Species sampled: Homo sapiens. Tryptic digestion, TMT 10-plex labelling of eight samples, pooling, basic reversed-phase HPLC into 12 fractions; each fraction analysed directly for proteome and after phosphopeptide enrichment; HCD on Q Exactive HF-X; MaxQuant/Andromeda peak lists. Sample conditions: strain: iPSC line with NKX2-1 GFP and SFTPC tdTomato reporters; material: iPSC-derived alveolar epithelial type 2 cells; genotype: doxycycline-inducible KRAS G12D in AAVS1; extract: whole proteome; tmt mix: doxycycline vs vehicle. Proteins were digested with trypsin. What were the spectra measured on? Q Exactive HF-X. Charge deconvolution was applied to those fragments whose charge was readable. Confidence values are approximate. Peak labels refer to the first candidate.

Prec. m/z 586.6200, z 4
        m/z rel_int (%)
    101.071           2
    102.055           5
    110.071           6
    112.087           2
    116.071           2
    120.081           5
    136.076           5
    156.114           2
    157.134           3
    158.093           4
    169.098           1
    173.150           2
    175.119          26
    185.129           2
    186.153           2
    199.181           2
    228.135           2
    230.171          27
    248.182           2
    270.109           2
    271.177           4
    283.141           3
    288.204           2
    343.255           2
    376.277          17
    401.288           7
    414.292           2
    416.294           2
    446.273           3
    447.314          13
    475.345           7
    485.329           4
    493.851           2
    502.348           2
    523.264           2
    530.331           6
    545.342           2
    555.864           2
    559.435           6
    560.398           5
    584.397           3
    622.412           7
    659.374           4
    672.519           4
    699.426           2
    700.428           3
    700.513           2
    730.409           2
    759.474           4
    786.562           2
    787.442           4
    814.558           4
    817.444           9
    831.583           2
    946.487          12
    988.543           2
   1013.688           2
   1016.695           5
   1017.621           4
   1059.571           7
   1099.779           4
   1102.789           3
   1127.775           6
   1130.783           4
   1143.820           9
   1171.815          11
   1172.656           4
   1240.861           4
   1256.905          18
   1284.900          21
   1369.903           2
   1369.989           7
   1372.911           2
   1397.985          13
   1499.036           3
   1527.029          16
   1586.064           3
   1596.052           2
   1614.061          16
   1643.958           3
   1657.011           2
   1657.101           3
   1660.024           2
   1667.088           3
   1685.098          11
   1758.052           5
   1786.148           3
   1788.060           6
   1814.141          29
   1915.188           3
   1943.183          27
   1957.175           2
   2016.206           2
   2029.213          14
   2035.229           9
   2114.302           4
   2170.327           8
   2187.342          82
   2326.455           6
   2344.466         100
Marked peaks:
102.055: imm E
112.087: imm R-NH3
158.093: y1-NH3
175.119: y1
230.171: intact tag
271.177: y2-NH3
288.204: y2
401.288: y3
530.331: y4
559.435: a1
659.374: y5
672.519: a2
700.513: b2
730.409: y6
786.562: a3
814.558: b3
817.444: y7
946.487: y8
1059.571: y9
1143.820: a4
1171.815: b4
1172.656: y10
1256.905: a5
1284.900: b5
1369.989: a6
1397.985: b6
1499.036: a7
1527.029: b7
1586.064: a8
1596.052: b8-H2O
1614.061: b8
1643.958: y12
1657.101: a9
1667.088: b9-H2O
1685.098: b9
1786.148: a10
1814.141: b10
1915.188: a11
1943.183: b11
First choice: (+229.16)-K(+229.16)LNK(+229.16)LIESAEELIR [99%]
Modifications: a TMT 6/10/11-plex tag on the N-terminus, a TMT 6/10/11-plex tag on K1 and a TMT 6/10/11-plex tag on K4; Elemental formula: C97[13C]12H190N23[15N]3O29; Theoretical neutral mass: 2342.4506 Da; Share of listed intensity explained: 45%; Bond coverage: 12 of 13; Protein: DnaJ homolog subfamily C member 3 (DNAJC3, Q13217); Position in protein: 267-280; Taxon: Homo sapiens; Observed mass: 2342.451 Da; Residues the ladder does not order: K1-L2